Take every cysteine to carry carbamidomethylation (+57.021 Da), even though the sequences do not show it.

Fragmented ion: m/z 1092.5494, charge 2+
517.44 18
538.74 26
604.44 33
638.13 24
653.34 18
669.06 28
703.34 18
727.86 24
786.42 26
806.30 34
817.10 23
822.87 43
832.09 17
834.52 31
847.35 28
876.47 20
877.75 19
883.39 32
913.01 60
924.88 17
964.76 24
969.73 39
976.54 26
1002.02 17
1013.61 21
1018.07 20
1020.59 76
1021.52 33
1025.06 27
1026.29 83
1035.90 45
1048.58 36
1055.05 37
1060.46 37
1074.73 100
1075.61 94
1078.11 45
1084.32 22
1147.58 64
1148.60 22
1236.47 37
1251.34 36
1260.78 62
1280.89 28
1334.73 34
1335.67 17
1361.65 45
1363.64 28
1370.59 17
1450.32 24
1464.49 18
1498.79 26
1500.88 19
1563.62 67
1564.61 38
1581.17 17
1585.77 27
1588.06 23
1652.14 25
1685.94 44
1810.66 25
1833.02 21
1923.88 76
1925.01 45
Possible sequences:
1. QQGGEVSHTISEVEVSCLPK (almost certain)
PTMs: only the fixed ones; Molecular formula: C91H150N26O34S; Mass error: +14.4 ppm; Explained intensity: 23%; Bonds covered: 10 of 19; Residues whose order the peaks leave open: G3-V6, E12-E14, C17-K20
Annotated peaks: y4 (517.44), y5 (604.44), y6 (703.34), b8-NH3 (806.30), b16++ (834.52), y18++ (964.76), y9 (1060.46), y10 (1147.58), y10 M+1 (1148.60), y11 (1260.78), b13-H2O (1334.73), y12 (1361.65), y13 (1498.79), y14 (1585.77), b17-NH3 (1810.66)

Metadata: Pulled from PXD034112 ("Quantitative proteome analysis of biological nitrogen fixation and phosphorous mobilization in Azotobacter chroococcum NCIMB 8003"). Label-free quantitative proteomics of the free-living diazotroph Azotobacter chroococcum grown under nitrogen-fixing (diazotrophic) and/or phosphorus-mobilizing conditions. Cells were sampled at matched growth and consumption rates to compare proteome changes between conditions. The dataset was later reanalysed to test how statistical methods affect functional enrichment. Sample details: organism: Azotobacter chroococcum; strain: NCIMB 8003; material: cells. Peptides were generated by digestion with trypsin. Data were collected with CID fragmentation on Orbitrap Fusion. The fragment scans are low resolution (about ±0.5 m/z).